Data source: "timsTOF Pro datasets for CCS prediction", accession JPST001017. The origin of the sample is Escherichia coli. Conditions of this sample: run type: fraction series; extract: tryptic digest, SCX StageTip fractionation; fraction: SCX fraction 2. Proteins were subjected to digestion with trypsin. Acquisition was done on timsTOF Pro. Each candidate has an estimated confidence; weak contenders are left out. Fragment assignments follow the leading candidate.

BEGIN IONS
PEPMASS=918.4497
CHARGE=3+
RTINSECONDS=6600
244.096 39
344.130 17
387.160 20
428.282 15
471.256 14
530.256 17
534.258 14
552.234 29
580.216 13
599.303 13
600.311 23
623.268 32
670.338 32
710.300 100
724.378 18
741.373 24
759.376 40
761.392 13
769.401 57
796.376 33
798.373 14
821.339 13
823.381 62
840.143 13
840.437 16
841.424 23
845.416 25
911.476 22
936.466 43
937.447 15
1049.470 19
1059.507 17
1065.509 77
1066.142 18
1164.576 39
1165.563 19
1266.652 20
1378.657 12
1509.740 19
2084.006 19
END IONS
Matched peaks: 552.234 is y4; 623.268 is y5 +A; 710.300 is y6 +S; 823.381 is y7 +I; 936.466 is y8 +L; 1065.509 is y9 +E; 1164.576 is y10 +V; 1378.657 is y12 +DV; 2084.006 is y19; 244.096 is b2 +DQ; 599.303 is b5 +IIE; 670.338 is b6 +A; 769.401 is b7 +V; 840.437 is b8 +A; 911.476 is b9 +A
Ranked matches:
- DQIIEAVAAMSVM(+15.99)DVVELISAM(+15.99)EEK | 65%
- DQIIEAVAAM(+15.99)SVMDVVELISAM(+15.99)EEK | 35%
From protein: Large ribosomal subunit protein bL12 (rplL, P0A7K4)
Position in protein: 6-30
Taxon: Escherichia coli
Measured neutral mass: 2752.327 Da